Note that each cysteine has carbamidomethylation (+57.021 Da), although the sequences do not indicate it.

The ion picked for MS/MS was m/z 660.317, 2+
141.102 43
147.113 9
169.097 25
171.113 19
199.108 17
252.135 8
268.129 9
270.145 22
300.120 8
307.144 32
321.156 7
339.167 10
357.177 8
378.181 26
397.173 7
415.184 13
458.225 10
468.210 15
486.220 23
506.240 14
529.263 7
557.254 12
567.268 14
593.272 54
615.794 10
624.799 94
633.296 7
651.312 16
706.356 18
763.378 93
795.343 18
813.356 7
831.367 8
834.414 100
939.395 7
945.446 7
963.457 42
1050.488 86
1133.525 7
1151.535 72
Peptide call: APTSEAGLSQACK, probability 99%
Modified residues: only the fixed ones
Formula: C53H90N16O21S
Monoisotopic mass: 1318.6187 Da
Source protein: Tocopherol cyclase (KIW84_050747, A0A9D5ACW0)
Position in protein: 399-411
Peak labels:
141.102 43 a(2)
147.113 9 y(1)
169.097 25 b(2)
171.113 19 int(GL)
199.108 17 int(PT)
252.135 8 b(3)-H2O
268.129 9 unknown
270.145 22 b(3)
300.120 8 unknown
307.144 32 y(2)
321.156 7 unknown
339.167 10 b(4)-H2O
357.177 8 b(4)
378.181 26 y(3)
397.173 7 unknown
415.184 13 int(PTSE)
458.225 10 a(5)
468.210 15 b(5)-H2O
486.220 23 b(5)
506.240 14 y(4)
529.263 7 a(6)
557.254 12 b(6)
567.268 14 y(11)-H2O++
593.272 54 y(5)
615.794 10 y(12)-H2O++
624.799 94 y(12)++
633.296 7 unknown
651.312 16 precursor-H2O++
706.356 18 y(6)
763.378 93 y(7)
795.343 18 unknown
813.356 7 unknown
831.367 8 unknown
834.414 100 y(8)
939.395 7 unknown
945.446 7 y(9)-H2O
963.457 42 y(9)
1050.488 86 y(10)
1133.525 7 y(11)-H2O
1151.535 72 y(11)

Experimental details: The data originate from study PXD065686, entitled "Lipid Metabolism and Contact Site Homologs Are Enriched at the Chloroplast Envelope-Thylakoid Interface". Organism of origin: Lathyrus oleraceus. Sample conditions: material: chloroplast membrane fraction; extract: sucrose gradient membrane fraction, in-gel tryptic digest. The digestion used trypsin. Instrument used: Orbitrap Eclipse.